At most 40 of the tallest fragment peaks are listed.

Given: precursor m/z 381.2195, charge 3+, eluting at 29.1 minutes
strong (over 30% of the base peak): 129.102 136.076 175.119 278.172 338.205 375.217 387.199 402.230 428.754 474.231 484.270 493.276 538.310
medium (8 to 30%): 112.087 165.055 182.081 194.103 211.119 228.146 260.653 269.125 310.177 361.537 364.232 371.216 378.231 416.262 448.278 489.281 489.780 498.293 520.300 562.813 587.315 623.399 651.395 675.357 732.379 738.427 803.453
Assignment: ERLRISPDR [99%]
Mods: none; Elemental formula: C47H84N18O15; Mass error: +0.3 ppm; Intensity explained: 58%; Cleavages seen: 6 of 8; Protein's organism: Homo sapiens; Residues whose order the peaks leave open: L3-R4, P7-D8
Ions assigned:
y1	175.119
y3	387.199
b8(2+)	484.270
y8(3+)	338.205
y4	474.231
y7(2+)	428.754
b4-17	538.310
precursor-18(3+)	375.217
b4(2+)	278.172
y5	587.315
b6(2+)	378.231
y3(2+)	194.103
y8-17(2+)	498.293
b5-17	651.395
b6-17	738.427
b2-17	269.125
imm. R-17	112.087

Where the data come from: The sample was taken from Homo sapiens. Sample conditions: extract: HLA-I bound peptides (immunoprecipitation). The peptides were not produced by a protease digestion step. Spectra were acquired by HCD fragmentation; the instrument was Orbitrap Fusion Lumos.